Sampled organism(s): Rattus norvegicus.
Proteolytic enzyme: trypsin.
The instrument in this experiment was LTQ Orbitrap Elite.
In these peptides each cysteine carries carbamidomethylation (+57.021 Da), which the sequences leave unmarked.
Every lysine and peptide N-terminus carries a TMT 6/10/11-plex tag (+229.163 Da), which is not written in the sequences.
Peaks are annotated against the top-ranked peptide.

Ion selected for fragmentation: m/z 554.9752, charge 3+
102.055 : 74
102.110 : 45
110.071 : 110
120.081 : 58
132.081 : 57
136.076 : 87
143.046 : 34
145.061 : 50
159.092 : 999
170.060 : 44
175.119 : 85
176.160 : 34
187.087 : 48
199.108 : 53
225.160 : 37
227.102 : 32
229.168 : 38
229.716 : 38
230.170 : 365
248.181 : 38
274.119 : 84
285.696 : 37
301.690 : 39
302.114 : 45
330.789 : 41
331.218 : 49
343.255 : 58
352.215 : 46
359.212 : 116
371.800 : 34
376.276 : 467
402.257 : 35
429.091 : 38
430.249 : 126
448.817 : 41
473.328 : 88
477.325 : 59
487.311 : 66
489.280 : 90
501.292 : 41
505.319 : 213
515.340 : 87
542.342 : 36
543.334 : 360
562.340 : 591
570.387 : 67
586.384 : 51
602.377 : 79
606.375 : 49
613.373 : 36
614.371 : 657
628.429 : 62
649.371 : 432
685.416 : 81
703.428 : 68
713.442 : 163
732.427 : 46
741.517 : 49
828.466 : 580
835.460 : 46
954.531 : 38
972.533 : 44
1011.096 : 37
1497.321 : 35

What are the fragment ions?
imm W at 159.092, b4 at 614.371, y3 at 562.340, b6 at 828.466, y1 at 376.276, y4 at 649.371, tag ion at 230.170, b3 at 543.334, y2 at 505.319, b5 at 713.442, b2 at 430.249, b1 at 359.212, a3 at 515.340, int WS at 274.119, imm E at 102.055, y2-H2O at 487.311, int SG at 145.061, a1 at 331.218, int DW at 302.114, a2 at 402.257

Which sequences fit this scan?
EALAVDWSGEK, high, 99%

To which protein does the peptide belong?
SUMO-activating enzyme subunit 1 (Sae1, Q6AXQ0), residues 221 to 231; the same sequence is also encoded elsewhere (other genes: 1).

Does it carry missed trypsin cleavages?
No missed sites.